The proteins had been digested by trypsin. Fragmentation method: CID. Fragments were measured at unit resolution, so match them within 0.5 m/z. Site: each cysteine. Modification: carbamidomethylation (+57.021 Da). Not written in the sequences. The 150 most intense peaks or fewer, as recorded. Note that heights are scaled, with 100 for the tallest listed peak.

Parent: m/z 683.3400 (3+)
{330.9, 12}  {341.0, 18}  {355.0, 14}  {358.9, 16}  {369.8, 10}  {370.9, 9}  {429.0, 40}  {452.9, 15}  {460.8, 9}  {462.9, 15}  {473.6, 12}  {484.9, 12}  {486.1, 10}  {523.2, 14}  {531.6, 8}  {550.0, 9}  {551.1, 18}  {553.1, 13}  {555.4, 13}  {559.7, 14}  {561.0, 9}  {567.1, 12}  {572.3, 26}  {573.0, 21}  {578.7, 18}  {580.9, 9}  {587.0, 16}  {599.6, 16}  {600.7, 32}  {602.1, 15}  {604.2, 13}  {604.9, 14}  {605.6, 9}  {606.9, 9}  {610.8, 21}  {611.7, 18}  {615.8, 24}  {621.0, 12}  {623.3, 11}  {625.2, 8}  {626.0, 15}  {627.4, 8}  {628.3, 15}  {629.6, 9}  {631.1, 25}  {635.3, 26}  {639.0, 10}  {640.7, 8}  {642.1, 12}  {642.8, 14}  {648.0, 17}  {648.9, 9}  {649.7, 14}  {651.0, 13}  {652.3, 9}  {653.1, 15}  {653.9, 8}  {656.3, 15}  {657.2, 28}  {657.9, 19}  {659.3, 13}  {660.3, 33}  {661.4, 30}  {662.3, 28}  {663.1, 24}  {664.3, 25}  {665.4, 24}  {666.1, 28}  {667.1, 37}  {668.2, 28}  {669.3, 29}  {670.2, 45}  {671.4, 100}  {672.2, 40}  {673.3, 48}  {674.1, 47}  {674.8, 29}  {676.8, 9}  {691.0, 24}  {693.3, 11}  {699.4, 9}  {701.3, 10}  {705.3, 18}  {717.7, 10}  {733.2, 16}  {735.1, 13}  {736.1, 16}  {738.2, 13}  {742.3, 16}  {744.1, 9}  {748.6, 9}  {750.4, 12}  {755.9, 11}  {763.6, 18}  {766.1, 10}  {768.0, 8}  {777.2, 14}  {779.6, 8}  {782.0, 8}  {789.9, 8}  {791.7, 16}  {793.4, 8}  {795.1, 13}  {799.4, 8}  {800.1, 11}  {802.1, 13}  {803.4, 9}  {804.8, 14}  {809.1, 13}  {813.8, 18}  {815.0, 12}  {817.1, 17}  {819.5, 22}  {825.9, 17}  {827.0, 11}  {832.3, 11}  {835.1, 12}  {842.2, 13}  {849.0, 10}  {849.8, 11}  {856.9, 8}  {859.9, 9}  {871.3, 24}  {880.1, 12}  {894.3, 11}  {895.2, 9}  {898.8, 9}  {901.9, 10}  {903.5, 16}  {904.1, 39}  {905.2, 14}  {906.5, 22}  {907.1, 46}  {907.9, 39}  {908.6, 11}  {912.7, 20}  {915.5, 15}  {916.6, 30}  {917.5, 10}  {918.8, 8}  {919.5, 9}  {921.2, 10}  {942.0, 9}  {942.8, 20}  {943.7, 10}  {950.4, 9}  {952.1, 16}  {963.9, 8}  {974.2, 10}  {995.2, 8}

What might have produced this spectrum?
1. SFDIDLPEQVSEDELIAK [0.90]

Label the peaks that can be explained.
- 907.9: y16^2
- 673.3: b6-H2O

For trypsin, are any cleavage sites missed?
Missed sites: 0.

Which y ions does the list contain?
y16.

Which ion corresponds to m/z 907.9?
The peak at m/z 907.9 comes from y16^2, that is, the last 16 residues (DIDLPEQVSEDELIAK), charge 2+.